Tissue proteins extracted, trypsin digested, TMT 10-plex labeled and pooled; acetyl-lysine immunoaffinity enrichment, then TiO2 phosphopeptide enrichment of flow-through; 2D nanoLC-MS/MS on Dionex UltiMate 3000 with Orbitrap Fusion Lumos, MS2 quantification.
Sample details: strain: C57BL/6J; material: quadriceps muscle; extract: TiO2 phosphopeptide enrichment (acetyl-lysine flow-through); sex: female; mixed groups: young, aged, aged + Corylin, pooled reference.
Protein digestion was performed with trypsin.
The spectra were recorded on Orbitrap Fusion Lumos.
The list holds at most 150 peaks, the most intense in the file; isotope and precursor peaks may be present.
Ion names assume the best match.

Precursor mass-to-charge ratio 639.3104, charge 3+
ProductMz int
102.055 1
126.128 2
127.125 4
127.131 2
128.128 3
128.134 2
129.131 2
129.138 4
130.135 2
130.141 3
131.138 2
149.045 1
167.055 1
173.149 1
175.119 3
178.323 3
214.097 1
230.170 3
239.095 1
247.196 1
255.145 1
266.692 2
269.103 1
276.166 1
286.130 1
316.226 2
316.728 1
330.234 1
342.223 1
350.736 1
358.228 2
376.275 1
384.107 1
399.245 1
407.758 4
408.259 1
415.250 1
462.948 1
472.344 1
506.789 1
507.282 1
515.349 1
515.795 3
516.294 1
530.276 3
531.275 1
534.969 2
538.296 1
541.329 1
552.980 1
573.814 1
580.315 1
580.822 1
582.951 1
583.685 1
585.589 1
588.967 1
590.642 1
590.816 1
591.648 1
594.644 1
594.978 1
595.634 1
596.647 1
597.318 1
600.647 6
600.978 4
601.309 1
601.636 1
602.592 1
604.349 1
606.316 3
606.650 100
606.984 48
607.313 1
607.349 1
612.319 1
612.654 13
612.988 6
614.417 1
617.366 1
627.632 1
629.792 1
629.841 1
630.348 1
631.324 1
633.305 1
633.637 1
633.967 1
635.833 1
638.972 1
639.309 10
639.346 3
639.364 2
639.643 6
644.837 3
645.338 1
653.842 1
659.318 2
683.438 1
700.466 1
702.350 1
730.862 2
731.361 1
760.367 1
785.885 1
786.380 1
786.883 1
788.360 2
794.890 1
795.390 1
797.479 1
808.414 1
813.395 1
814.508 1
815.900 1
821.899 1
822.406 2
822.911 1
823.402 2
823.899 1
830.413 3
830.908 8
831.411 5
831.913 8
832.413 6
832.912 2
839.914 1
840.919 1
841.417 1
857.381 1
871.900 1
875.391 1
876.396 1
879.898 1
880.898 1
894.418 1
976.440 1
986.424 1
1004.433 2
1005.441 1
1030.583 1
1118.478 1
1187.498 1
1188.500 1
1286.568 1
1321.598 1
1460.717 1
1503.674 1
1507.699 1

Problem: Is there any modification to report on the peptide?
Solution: Yes, record a TMT 6/10/11-plex tag on the N-terminus, phosphorylation on S9 and a TMT 6/10/11-plex tag on K11.

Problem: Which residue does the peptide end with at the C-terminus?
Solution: The residue is arginine (R).

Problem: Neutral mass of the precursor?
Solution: 1914.909 Da, where the mass equals 3 times (m/z − 1.00728).

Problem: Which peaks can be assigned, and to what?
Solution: 102.055 E immonium, 126.128 tag reporter, 127.125 tag reporter, 127.131 tag reporter, 128.128 tag reporter, 128.134 tag reporter, 129.131 tag reporter, 129.138 tag reporter, 130.135 tag reporter, 130.141 tag reporter, 131.138 tag reporter, 175.119 y1, 230.170 whole tag, 266.692 y2++, 316.226 y3++, 316.728 y3++ 13C, 330.234 a1, 350.736 y4-H3PO4++, 358.228 b1, 407.758 y5-H3PO4++, 408.259 y5-H3PO4++ 13C, 415.250 b2, 515.349 y2-NH3, 515.795 y7-H3PO4++, 516.294 y7-H3PO4++ 13C, 530.276 b3, 531.275 b3 13C, 580.315 y8-H3PO4++, 580.822 y8-H3PO4++ 13C, 606.650 prec-H3PO4+++, 606.984 prec-H3PO4+++ 13C, 607.313 prec-H3PO4+++ 13C2, 614.417 y3-NH3, 631.324 a4, 633.305 prec-H2O+++, 633.637 prec-H2O+++ 13C, 633.967 prec-H2O+++ 13C2, 639.309 prec+++, 639.643 prec+++ 13C, 644.837 y9-H3PO4++, 645.338 y9-H3PO4++ 13C, 659.318 b4, 700.466 y4-H3PO4, 702.350 y10-H3PO4++, 730.862 y11-H3PO4++, 731.361 y11-H3PO4++ 13C, 760.367 a5, 788.360 b5, 814.508 y5-H3PO4, 857.381 b6-H2O, 875.391 b6, 876.396 b6 13C, 976.440 a7, 986.424 b7-H2O, 1004.433 b7, 1005.441 b7 13C, 1030.583 y7-H3PO4, 1118.478 b8, 1187.498 b9-H3PO4, 1188.500 b9-H3PO4 13C, 1286.568 b10-H3PO4, 1460.717 y11-H3PO4

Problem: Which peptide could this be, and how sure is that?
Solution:
1) [TMT6plex]-QGDEESENS[Phospho]VK[TMT6plex]R, 0.99

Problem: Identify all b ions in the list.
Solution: b1, b2, b3, b4, b5, b6, b7 and b8.

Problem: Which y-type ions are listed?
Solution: y1, y2 and y3.